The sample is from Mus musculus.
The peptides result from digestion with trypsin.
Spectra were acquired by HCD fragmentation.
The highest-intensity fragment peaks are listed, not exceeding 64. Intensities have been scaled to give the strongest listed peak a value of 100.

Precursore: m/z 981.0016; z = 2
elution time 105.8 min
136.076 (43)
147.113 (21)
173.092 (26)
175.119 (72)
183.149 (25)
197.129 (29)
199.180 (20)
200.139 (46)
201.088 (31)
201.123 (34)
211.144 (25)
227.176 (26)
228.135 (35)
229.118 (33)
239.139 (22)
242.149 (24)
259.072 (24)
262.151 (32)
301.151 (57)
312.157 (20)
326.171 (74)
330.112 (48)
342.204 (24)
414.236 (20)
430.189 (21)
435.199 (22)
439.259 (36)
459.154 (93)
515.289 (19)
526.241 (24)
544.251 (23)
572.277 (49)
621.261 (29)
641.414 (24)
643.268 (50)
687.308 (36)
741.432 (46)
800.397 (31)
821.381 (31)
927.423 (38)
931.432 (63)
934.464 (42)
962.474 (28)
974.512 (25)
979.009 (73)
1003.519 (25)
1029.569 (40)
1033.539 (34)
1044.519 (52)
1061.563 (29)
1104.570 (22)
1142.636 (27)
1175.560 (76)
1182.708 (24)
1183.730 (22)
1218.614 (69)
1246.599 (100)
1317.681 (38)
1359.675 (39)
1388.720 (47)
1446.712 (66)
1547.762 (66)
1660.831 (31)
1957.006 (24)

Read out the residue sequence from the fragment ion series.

A neutral mass of 1959.989 Da follows from the precursor at m/z 981.0016 with charge 2+.

Start at 19.018 (water plus a proton) and follow the y series from the C-terminus:
y1 175.119: +156.101 = R
y? 572.277: +397.158 = a gap of unknown composition
y? 687.308: +115.031 = D
y? 800.397: +113.089 = L/I
y? 931.432: +131.035 = M
y? 1044.519: +113.087 = L/I
y? 1175.560: +131.041 = M
y? 1246.599: +71.039 = A
y? 1359.675: +113.076 = L/I
y? 1446.712: +87.037 = S
y? 1547.762: +101.050 = T
y? 1660.831: +113.069 = L/I
Step from the last y ion to MH+: 300.16 = a gap of unknown composition

From the N-terminus, the b series, with one proton (1.007) as its origin:
b2 173.092: +172.085 = a gap, perhaps A + T
b3 301.151: +128.059 = Q
b4 414.236: +113.085 = L/I
b5 515.289: +101.053 = T

Result: <gap 172.085>QLTSLAMLMLD<gap 397.158>R, incomplete where a mass is shown. Read L as L or I.

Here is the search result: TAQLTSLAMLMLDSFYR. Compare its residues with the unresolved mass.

172.085: TA, 172.085 by calculation
397.158: SFY, 397.164 by calculation
Its calculated mass is 1959.980 Da, and the precursor gives 1959.989.

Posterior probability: 99%
Peak annotations:
136.076  imm. Y
173.092  b2
175.119  y1
301.151  b3
414.236  b4
515.289  b5
572.277  y4
687.308  y5
800.397  y6
931.432  y7
1044.519  y8
1175.560  y9
1246.599  y10
1359.675  y11
1446.712  y12
1547.762  y13
1660.831  y14